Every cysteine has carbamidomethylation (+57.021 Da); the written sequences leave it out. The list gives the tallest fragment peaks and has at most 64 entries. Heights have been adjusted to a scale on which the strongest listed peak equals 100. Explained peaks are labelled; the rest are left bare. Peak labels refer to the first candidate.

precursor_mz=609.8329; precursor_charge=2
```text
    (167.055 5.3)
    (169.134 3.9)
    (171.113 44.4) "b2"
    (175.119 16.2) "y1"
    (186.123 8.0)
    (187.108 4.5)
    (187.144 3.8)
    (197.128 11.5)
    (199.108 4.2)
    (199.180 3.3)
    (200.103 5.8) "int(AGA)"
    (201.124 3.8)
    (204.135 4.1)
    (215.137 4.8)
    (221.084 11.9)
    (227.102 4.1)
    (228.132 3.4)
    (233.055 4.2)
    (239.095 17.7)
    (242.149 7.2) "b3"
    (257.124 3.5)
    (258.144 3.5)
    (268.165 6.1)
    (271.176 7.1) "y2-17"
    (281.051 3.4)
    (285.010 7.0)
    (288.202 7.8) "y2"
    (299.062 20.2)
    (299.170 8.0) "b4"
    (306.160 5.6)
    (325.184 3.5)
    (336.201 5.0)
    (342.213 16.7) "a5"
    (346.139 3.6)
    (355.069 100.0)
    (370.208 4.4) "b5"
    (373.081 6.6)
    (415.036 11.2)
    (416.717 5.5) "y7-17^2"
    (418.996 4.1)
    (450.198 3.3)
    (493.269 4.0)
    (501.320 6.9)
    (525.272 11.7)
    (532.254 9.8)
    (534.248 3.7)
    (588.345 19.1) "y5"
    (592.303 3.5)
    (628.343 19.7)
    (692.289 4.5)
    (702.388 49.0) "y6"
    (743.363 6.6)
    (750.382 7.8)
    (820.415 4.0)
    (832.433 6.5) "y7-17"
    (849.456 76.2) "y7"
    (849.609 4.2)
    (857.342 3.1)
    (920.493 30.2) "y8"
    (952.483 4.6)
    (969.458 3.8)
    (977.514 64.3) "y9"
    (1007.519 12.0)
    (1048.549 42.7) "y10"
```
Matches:
  GLAGAFNSNVIR - 99%
Calculated mass: 1217.6517 Da; Precursor mass error: -0.3 ppm; Matched intensity: 51%; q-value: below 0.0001; Protein: ATP synthase gamma chain (atpG, O67829); Observed mass: 1217.651 Da

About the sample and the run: Organism of origin: Aquifex aeolicus. Experimental condition: strain: VF5; material: cells; medium: SME mineral medium with thiosulfate under H2/CO2; time: late exponential phase; extract: total protein extract (5% SDS), S-Trap digestion. Peptides were produced with trypsin as the protease. Data were collected with HCD fragmentation on Q Exactive.